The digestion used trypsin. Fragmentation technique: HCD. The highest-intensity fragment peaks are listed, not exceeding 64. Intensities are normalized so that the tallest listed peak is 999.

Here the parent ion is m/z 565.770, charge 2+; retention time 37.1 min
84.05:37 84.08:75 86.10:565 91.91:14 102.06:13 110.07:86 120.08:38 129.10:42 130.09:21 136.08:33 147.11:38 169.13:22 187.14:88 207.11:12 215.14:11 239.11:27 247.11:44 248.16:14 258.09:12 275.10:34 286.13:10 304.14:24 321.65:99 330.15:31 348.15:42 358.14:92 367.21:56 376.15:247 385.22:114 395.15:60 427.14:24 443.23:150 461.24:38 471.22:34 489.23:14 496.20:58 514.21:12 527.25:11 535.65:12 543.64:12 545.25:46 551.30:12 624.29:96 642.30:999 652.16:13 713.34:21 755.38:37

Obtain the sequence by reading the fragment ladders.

The precursor is at m/z 565.770, its charge is 2+, and its neutral mass is 1129.525 Da.

y ions in order from the C-terminus, measured from water plus a proton (19.018):
y1 147.11: +128.09 = K
y2 248.16: +101.05 = T
y3 385.22: +137.06 = H
y4 545.25: +160.03 = C(+57.02)
y5 642.30: +97.05 = P
y6 755.38: +113.08 = L/I
Gap between the last y ion and the whole peptide (MH+): 375.15 = a stretch that the mass alone does not identify

b ions: N-terminus first, starting mass one proton (1.007):
b2 275.10: +274.09 = a gap that fits C(+57.02) + N (order open)
b3 376.15: +101.05 = T
b4 489.23: +113.08 = L/I

From these steps alone: (274.09 Da)TLPC[+57.0215]HTK. Read L as L or I.

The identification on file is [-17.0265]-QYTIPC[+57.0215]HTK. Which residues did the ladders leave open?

- [-17.0265]-QY: calculated 274.095, observed 274.09
The whole peptide comes to 1129.523 Da, against 1129.525 measured.

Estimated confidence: 99%
Assignments: 84.05 a1; 84.08 Imm-K-NH3; 86.10 Imm-L/I; 110.07 Imm-H; 129.10 y1-H2O; 130.09 y1-NH3; 136.08 Imm-Y; 147.11 y1; 187.14 internal TI-CO; 215.14 internal TI; 239.11 internal HT; 247.11 a2; 248.16 y2; 258.09 internal PC[+57.0215]; 275.10 b2; 321.65 y5 2+; 348.15 a3; 358.14 b3-H2O; 367.21 y3-H2O; 376.15 b3; 385.22 y3; 395.15 internal PC[+57.0215]H; 461.24 a4; 471.22 b4-H2O; 489.23 b4; 496.20 internal PC[+57.0215]HT; 527.25 y4-H2O; 545.25 y4; 624.29 y5-H2O; 642.30 y5; 755.38 y6